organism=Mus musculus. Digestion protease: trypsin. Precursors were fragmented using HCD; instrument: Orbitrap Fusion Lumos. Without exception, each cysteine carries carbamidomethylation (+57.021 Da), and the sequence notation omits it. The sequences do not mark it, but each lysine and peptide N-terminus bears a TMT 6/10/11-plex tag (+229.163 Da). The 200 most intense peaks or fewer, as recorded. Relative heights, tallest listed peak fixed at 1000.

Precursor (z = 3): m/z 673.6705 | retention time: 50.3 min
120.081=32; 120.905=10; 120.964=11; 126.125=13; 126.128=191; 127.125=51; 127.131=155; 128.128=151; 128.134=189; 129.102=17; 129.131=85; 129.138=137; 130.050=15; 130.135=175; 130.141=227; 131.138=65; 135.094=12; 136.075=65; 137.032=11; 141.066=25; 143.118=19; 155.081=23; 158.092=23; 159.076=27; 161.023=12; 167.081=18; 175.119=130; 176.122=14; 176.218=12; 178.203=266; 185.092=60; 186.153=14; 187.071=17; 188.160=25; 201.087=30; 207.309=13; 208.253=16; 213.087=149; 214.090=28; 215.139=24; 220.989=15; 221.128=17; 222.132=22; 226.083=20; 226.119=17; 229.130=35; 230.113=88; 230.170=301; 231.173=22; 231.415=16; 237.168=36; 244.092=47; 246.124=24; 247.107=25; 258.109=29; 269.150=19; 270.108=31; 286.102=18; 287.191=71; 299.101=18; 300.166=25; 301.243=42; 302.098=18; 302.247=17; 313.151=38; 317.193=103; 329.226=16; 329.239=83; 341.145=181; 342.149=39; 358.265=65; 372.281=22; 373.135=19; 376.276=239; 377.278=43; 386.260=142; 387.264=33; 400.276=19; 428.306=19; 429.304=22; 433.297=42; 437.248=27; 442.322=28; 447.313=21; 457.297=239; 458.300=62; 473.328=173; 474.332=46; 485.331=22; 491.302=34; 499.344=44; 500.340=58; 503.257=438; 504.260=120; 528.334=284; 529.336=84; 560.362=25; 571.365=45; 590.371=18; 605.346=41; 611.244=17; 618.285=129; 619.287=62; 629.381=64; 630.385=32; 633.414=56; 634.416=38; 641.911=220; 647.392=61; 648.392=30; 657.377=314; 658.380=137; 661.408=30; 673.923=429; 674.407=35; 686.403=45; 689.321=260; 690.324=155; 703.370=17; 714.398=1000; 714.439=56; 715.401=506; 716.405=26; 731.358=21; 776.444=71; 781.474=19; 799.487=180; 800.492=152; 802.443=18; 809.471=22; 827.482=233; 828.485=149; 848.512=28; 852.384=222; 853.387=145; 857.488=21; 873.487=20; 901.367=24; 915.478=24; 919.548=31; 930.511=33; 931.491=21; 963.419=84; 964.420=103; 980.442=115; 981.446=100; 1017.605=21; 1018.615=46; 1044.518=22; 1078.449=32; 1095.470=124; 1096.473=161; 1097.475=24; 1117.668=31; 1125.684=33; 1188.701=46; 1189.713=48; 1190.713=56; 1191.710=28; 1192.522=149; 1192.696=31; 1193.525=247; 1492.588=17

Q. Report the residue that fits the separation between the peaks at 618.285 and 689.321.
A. The separation is 71.036, consistent with alanine (A) at residue mass 71.037.

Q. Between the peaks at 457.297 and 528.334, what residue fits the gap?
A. The residue matching the gap of 71.037 is alanine (A), residue mass 71.037.

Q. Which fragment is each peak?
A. 126.125 reporter | 126.128 reporter | 127.125 reporter | 127.131 reporter | 128.128 reporter | 128.134 reporter | 129.131 reporter | 129.138 reporter | 130.135 reporter | 130.141 reporter | 131.138 reporter | 136.075 Y immonium | 158.092 y1-NH3+ | 159.076 int EG-CO | 175.119 y1+ | 176.122 y1+ M+1 | 185.092 int PD-CO | 187.071 int EG | 201.087 int AE | 213.087 int PD | 214.090 int PD M+1 | 229.130 y2-NH3+ | 230.170 intact tag | 231.173 intact tag M+1 | 244.092 int DQ | 258.109 int AEG | 287.191 b1+ | 300.166 y3-NH3+ | 302.098 int DGE | 317.193 y3+ | 341.145 int PDQ | 342.149 int PDQ M+1 | 358.265 a2+ | 373.135 int ADGE | 386.260 b2+ | 387.264 b2+ M+1 | 429.304 a3+ | 457.297 b3+ | 458.300 b3+ M+1 | 500.340 a4+ | 503.257 y5+ | 504.260 y5+ M+1 | 528.334 b4+ | 529.336 b4+ M+1 | 618.285 y6+ | 619.287 y6+ M+1 | 629.381 a5+ | 630.385 a5+ M+1 | 657.377 b5+ | 658.380 b5+ M+1 | 686.403 a6+ | 689.321 y7+ | 690.324 y7+ M+1 | 714.398 b6+ | 715.401 b6+ M+1 | 716.405 b6+ M+2 | 799.487 a7+ | 800.492 a7+ M+1 | 809.471 b7-H2O+ | 827.482 b7+ | 828.485 b7+ M+1 | 852.384 y8+ | 853.387 y8+ M+1 | 963.419 y9-NH3+ | 980.442 y9+ | 981.446 y9+ M+1 | 1078.449 y10-NH3+ | 1095.470 y10+ | 1096.473 y10+ M+1 | 1097.475 y10+ M+2 | 1192.522 y11+

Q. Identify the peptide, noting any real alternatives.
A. GVAAEGLPDQYADGEAAR
Estimated confidence: 99%

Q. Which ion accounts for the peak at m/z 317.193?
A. m/z 317.193 is assigned as y3+, that is, the last 3 residues (AAR), charge 1+.